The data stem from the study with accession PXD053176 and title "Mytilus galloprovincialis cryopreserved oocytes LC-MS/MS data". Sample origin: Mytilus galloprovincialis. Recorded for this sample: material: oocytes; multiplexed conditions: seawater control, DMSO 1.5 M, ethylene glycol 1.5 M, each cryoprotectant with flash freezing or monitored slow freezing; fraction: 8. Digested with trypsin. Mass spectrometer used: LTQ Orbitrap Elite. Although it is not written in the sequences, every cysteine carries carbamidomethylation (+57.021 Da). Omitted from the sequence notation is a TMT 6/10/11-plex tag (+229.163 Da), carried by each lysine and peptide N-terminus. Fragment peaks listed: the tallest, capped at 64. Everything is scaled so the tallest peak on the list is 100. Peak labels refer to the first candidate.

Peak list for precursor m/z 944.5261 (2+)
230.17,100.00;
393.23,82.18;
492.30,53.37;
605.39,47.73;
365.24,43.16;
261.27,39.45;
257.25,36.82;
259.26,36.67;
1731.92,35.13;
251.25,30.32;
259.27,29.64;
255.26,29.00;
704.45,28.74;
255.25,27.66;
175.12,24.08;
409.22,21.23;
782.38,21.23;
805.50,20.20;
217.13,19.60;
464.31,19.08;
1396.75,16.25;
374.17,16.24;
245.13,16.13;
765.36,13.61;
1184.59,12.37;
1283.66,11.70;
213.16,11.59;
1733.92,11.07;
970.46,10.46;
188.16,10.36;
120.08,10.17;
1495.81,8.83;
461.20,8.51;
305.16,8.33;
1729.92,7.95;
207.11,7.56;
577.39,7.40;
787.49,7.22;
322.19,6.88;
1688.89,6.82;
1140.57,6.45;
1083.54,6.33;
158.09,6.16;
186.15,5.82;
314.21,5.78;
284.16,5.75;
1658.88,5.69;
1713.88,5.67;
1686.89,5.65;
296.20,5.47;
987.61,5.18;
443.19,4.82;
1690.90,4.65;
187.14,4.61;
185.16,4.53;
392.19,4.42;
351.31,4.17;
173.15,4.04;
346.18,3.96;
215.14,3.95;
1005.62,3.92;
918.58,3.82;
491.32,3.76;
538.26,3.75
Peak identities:
m/z 120.08: immonium F
m/z 158.09: y1-NH3
m/z 175.12: y1
m/z 185.16: VL-CO internal
m/z 187.14: TL-CO internal
m/z 213.16: VL internal
m/z 215.14: TL internal
m/z 217.13: PF-CO internal
m/z 230.17: cleaved tag
m/z 245.13: PF internal
m/z 296.20: LVT-H2O internal
m/z 305.16: y2-NH3
m/z 314.21: LVT internal
m/z 322.19: y2
m/z 346.18: TPF internal
m/z 365.24: a1
m/z 374.17: PFE internal
m/z 392.19: y3-NH3
m/z 393.23: b1
m/z 409.22: y3
m/z 461.20: PFES internal
m/z 464.31: a2
m/z 492.30: b2
m/z 538.26: y4
m/z 577.39: a3
m/z 605.39: b3
m/z 704.45: b4
m/z 765.36: y6-NH3
m/z 782.38: y6
m/z 787.49: b5-H2O
m/z 805.50: b5
m/z 918.58: b6
m/z 970.46: y8
m/z 987.61: b7-H2O
m/z 1005.62: b7
m/z 1083.54: y9
m/z 1184.59: y10
m/z 1283.66: y11
m/z 1396.75: y12
m/z 1495.81: y13
Peptide matches:
1. YVLVTLSTPFESFR (99%)
Molecular formula: C87[13C]4H139N18[15N]O24 | Calculated mass: 1887.0345 Da | Mass error: +1.7 ppm | Explained intensity: 66% | Bond coverage: 12 of 13 | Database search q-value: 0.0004 | Measured neutral mass: 1887.038 Da